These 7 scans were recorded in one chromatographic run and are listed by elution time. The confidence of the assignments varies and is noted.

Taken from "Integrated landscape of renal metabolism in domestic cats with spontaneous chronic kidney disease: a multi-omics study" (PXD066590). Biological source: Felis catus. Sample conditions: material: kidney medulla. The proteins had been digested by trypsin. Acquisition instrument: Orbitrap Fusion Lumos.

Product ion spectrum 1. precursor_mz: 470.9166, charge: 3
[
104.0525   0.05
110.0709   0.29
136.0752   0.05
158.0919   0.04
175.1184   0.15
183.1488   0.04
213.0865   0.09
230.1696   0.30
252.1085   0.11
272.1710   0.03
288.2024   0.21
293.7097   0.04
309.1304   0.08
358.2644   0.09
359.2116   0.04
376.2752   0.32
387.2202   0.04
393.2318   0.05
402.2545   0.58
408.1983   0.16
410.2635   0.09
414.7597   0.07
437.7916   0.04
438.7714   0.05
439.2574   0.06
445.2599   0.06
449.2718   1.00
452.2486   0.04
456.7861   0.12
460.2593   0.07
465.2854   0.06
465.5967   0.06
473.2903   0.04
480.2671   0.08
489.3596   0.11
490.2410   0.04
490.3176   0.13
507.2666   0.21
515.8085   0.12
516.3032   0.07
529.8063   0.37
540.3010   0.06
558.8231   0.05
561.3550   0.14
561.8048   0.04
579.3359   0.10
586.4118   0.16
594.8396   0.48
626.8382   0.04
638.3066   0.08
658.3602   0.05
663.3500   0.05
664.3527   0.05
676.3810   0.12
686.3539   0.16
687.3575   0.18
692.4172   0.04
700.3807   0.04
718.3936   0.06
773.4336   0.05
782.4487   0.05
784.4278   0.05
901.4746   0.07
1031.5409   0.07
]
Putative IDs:
* NHGVVMPDANK[TMT6plex] (confident, 99%)
Explained intensity: 29% | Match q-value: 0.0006 | Neutral mass: 1409.728 Da
Fragment ions: M immonium at 104.0525, H immonium at 110.0709, cleaved tag at 230.1696, b2 at 252.1085, b3 at 309.1304, y1-18 at 358.2644, y1 at 376.2752, y5(2+) at 387.2202, b4 at 408.1983, y2-17 at 473.2903, b5-17 at 490.2410, y2 at 490.3176, b5 at 507.2666, y3 at 561.3550, b6 at 638.3066, y4 at 676.3810, y5 at 773.4336

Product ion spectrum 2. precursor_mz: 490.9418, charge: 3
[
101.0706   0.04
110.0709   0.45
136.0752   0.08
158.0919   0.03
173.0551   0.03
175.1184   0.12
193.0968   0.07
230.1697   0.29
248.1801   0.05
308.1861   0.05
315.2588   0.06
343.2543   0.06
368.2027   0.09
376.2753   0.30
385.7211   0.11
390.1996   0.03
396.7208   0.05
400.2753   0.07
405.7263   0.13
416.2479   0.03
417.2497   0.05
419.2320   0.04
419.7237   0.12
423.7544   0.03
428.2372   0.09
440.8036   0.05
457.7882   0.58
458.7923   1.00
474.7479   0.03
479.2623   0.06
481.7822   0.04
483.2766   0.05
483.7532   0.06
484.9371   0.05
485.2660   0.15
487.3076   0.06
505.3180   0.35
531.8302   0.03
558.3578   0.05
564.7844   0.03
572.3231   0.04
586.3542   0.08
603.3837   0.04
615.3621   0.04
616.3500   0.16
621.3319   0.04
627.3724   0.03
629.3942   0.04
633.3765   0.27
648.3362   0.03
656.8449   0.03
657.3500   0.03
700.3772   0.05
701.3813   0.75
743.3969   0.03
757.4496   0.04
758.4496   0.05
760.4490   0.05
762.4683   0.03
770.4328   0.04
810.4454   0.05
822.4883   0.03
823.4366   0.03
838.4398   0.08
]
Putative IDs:
* [TMT6plex]-LGWDHQEK[TMT6plex] (confident, 99%)
Explained intensity: 53% | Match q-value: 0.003 | Neutral mass: 1469.804 Da
Fragment ions: Q immonium at 101.0706, H immonium at 110.0709, cleaved tag at 230.1697, y3-18(2+) at 308.1861, a1 at 315.2588, b1 at 343.2543, y1 at 376.2753, y4(2+) at 385.7211, b2 at 400.2753, b5(2+) at 419.7237, b6-18(2+) at 474.7479, b6(2+) at 483.7532, p-18(3+) at 484.9371, p-17(3+) at 485.2660, y2-18 at 487.3076, y2 at 505.3180, a3 at 558.3578, y7(2+) at 564.7844, b3 at 586.3542, y3-18 at 615.3621, y3-17 at 616.3500, y3 at 633.3765, b4 at 701.3813, y4 at 770.4328, a5 at 810.4454, b5 at 838.4398

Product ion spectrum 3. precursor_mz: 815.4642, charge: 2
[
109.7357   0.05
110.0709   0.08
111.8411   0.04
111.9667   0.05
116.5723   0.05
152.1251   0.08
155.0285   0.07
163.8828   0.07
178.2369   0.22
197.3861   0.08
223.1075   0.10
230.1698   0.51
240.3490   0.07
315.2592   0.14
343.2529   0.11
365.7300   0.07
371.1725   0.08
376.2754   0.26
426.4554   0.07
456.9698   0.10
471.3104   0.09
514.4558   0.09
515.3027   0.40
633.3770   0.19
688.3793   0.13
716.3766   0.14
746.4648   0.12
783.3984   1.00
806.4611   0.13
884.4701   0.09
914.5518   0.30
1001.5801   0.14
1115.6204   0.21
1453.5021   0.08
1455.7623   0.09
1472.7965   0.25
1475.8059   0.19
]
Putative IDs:
* [TMT6plex]-LGDNSPALQEK[TMT6plex] (confident, 99%)
Explained intensity: 48% | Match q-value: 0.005 | Neutral mass: 1628.914 Da
Fragment ions: cleaved tag at 230.1698, a1 at 315.2592, b1 at 343.2529, y1 at 376.2754, b3 at 515.3027, y3 at 633.3770, a5 at 688.3793, b5 at 716.3766, y4 at 746.4648, p-18(2+) at 806.4611, b7 at 884.4701, y6 at 914.5518, y7 at 1001.5801, y8 at 1115.6204

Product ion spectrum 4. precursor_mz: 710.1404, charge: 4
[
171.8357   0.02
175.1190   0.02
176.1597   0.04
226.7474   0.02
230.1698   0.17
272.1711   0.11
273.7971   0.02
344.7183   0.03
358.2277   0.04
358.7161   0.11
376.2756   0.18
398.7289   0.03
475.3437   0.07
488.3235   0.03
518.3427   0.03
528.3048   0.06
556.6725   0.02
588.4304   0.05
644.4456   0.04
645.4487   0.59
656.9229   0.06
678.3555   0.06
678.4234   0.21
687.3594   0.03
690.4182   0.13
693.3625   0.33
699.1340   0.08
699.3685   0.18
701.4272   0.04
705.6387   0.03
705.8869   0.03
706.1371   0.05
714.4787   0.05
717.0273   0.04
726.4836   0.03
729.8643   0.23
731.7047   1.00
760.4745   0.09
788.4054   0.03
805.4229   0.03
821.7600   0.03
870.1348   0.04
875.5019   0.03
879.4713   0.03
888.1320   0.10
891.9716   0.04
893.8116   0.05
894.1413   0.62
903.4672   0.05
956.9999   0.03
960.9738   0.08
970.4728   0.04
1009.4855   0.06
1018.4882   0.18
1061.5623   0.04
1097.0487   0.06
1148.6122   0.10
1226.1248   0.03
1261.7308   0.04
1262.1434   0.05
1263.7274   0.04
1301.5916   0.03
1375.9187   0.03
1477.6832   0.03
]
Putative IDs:
* [TMT6plex]-TTQRPLEQC[Carbamidomethyl]DFK[TMT6plex]DN[Deamidated]GLVK[TMT6plex] (confident, 99%)
Explained intensity: 54% | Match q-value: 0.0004 | Neutral mass: 2836.532 Da
Fragment ions: cleaved tag at 230.1698, b4(2+) at 358.7161, y1 at 376.2756, b5-17(2+) at 398.7289, y2 at 475.3437, b7(2+) at 528.3048, y3 at 588.4304, y4 at 645.4487, y8(2+) at 690.4182, b13(3+) at 693.3625, p-18(4+) at 705.6387, p-17(4+) at 705.8869, p-17(4+) M+1 at 706.1371, b10(2+) at 729.8643, b14(3+) at 731.7047, y5 at 760.4745, b16(3+) at 788.4054, y6 at 875.5019, y11(2+) at 891.9716, y14(2+) at 1061.5623, b14(2+) at 1097.0487

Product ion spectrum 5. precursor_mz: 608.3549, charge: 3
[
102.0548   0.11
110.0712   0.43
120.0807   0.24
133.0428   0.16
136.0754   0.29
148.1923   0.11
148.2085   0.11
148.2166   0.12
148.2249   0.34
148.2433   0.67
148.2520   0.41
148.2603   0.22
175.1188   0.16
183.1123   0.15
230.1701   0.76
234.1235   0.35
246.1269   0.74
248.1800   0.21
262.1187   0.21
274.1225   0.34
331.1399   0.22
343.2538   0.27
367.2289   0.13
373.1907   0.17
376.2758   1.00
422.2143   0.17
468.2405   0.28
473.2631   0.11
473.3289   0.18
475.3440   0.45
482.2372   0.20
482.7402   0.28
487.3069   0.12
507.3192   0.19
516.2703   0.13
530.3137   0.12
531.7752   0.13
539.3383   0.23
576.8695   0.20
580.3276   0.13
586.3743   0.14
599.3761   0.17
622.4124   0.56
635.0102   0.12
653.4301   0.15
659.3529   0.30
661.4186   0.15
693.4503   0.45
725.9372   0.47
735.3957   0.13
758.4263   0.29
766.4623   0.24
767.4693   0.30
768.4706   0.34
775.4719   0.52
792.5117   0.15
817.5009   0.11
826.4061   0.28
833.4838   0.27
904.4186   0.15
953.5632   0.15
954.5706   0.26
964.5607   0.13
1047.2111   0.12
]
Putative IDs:
* C[Carbamidomethyl]LVEK[TMT6plex]GDVAFVK[TMT6plex] (confident, 99%)
Explained intensity: 44% | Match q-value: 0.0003 | Neutral mass: 1822.043 Da
Fragment ions: E immonium at 102.0548, F immonium at 120.0807, a1 at 133.0428, cleaved tag at 230.1701, a2 at 246.1269, b2 at 274.1225, b3 at 373.1907, y1 at 376.2758, y2 at 475.3440, b7(2+) at 516.2703, internal K[TMT6plex]GD at 530.3137, internal VEK[TMT6plex] at 586.3743, y3 at 622.4124, internal EK[TMT6plex]GD at 659.3529, y8(2+) at 661.4186, y4 at 693.4503, y9(2+) at 725.9372, y10-18(2+) at 766.4623, y10(2+) at 775.4719, y5 at 792.5117, y7 at 964.5607

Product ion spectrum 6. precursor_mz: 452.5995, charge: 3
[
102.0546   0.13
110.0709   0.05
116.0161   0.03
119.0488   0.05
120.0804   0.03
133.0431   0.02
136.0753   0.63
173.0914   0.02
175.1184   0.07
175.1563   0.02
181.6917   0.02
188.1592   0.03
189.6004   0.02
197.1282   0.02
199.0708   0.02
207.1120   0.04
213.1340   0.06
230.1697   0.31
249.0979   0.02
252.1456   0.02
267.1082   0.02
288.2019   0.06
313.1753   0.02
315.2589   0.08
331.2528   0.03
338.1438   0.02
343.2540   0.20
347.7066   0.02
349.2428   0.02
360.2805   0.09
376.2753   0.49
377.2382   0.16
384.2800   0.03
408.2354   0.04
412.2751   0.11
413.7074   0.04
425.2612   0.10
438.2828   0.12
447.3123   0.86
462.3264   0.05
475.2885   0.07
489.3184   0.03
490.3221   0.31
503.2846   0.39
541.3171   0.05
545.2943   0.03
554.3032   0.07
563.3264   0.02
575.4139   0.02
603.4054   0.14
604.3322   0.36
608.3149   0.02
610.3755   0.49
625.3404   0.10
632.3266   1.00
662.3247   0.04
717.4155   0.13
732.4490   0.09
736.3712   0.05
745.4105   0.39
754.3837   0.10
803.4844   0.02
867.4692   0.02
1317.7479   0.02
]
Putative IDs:
* [TMT6plex]-IC[Carbamidomethyl]ELYAK[TMT6plex] at M+1 (possible, 50%)
* [TMT6plex]-LC[Carbamidomethyl]ELYAK[TMT6plex] at M+1 (possible, 50%)
Mass alone cannot separate the I and L versions.
Neutral mass: 1354.777 Da (M+1 peak)
Fragment ions for the leading candidate: E immonium at 102.0546, C(cam) immonium at 133.0431, Y immonium at 136.0753, cleaved tag at 230.1697, a1 at 315.2589, b1 at 343.2540, y1 at 376.2753, y2 at 447.3123, a2 at 475.2885, b2 at 503.2846, a3 at 604.3322, y3 at 610.3755, b3 at 632.3266, a4 at 717.4155, b4 at 745.4105

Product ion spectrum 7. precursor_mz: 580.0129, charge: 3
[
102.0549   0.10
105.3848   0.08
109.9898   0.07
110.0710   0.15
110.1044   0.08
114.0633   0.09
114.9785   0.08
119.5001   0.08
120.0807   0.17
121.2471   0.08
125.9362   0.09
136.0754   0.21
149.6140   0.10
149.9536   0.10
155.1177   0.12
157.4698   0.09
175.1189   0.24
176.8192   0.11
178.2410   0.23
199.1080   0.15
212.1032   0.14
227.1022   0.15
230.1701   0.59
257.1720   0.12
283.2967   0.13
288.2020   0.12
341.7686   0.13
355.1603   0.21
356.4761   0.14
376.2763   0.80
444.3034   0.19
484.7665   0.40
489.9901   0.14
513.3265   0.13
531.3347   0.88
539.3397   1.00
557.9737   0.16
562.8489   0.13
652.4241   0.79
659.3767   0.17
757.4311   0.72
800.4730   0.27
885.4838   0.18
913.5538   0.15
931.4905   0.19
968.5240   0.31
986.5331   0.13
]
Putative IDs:
* [TMT6plex]-TLSPEQTVLYK[TMT6plex] at M+1 (confident, 99%)
Explained intensity: 60% | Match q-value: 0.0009 | Neutral mass: 1737.017 Da (M+1 peak)
Fragment ions: E immonium at 102.0549, Y immonium at 136.0754, internal PE-28 at 199.1080, internal PE at 227.1022, cleaved tag at 230.1701, internal PEQ at 355.1603, y1 at 376.2763, b2 at 444.3034, b3-18 at 513.3265, b3 at 531.3347, y2 at 539.3397, y3 at 652.4241, b5 at 757.4311, b6 at 885.4838, b7-18 at 968.5240, b7 at 986.5331